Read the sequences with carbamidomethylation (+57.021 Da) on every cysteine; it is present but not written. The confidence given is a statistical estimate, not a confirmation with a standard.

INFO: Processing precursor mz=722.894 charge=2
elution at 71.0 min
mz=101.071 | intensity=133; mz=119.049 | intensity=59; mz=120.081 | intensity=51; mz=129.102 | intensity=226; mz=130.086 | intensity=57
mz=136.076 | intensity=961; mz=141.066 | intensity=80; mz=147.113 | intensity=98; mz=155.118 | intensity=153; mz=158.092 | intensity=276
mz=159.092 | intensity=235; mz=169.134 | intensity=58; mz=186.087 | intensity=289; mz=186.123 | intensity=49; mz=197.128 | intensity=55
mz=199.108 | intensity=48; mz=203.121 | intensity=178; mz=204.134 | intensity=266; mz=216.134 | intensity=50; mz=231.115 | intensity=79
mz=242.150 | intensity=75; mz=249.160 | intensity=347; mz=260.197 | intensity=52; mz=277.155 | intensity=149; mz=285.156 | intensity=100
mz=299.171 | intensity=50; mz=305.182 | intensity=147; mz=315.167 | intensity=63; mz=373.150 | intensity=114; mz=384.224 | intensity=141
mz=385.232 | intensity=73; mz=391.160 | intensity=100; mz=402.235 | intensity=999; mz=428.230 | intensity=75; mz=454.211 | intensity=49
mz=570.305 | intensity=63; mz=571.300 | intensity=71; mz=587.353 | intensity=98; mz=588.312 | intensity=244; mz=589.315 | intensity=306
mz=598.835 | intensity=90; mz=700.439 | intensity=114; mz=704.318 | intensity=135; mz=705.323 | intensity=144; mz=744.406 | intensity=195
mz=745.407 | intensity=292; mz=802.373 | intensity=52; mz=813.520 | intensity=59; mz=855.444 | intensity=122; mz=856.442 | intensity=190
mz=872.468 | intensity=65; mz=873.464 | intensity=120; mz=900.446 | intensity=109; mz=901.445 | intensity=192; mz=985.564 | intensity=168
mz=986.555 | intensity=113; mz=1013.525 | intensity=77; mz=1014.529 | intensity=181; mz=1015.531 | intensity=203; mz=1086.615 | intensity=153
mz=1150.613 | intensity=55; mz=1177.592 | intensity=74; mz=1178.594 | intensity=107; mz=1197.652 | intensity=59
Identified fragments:
101.071,immonium Q
129.102,y1-H2O
130.086,y1-NH3
147.113,y1
203.121,a2
231.115,b2
260.197,y2
587.353,y5
598.835,y11-H2O++
700.439,y6
813.520,y7
985.564,y9
1086.615,y10
1197.652,y11-NH3
Candidate: VMQTGDILNNVLK
Assignment confidence: strong, 90%
Mods: none; Theoretical neutral mass: 1443.7755 Da; Explained intensity: 16%; Bonds covered: 8 of 12; Taxon: Segatella baroniae; Residues the ladder does not order: V1-M2, G5-D6, N9-V11

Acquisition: Sample origin: Segatella baroniae B14. The sample: strain: B14; material: cells; medium: M2-B. For digestion, trypsin was used. Mass spectrometer Q Exactive HF, fragmentation HCD.